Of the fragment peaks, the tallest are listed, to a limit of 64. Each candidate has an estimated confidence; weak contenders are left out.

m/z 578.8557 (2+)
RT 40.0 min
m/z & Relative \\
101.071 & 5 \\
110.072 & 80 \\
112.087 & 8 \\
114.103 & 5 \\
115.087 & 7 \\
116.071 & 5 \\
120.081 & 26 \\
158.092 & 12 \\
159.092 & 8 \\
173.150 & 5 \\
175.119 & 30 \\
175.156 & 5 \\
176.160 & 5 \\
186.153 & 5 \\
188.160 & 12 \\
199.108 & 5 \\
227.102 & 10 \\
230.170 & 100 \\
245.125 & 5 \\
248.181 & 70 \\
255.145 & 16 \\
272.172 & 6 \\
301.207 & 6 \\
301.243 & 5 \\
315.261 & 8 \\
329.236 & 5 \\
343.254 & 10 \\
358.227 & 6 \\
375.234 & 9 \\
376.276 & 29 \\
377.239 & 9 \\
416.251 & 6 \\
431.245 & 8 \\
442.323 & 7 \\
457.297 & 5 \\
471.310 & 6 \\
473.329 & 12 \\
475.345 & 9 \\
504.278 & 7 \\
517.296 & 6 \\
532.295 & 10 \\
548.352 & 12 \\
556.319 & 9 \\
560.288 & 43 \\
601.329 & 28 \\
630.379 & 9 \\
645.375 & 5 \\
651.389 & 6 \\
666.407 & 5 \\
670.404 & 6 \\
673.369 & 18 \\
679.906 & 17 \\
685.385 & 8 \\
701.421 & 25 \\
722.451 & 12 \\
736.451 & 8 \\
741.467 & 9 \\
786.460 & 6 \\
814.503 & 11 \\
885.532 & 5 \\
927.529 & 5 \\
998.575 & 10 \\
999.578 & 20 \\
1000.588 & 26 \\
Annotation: 112.087 imm(R-NH3) | 158.092 y1-NH3 | 159.092 imm(W) | 175.119 y1 | 230.170 cleaved tag | 255.145 y2-NH3 | 272.172 y2 | 416.251 b1 | 517.296 b2 | 630.379 b3 | 701.421 b4 | 741.467 y7 | 814.503 b5 | 885.532 b6
Putative IDs:
#1 [TMT6plex]-WTLALAPR (prob. 99%)
PTMs: a TMT 6/10/11-plex tag on the N-terminus
Precursor mass error: +0.1 ppm
Bond coverage: 7 of 7
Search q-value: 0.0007
Observed mass: 1155.697 Da

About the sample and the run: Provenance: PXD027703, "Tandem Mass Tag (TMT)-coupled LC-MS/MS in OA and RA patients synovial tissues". In terms of species, the sample is from Homo sapiens. Conditions of this sample: run type: fraction series; material: synovial tissue; mixed groups: rheumatoid arthritis pools and osteoarthritis pools; extract: high pH reversed-phase peptide fraction. The enzyme used for digestion was trypsin. These are HCD spectra acquired on Q Exactive.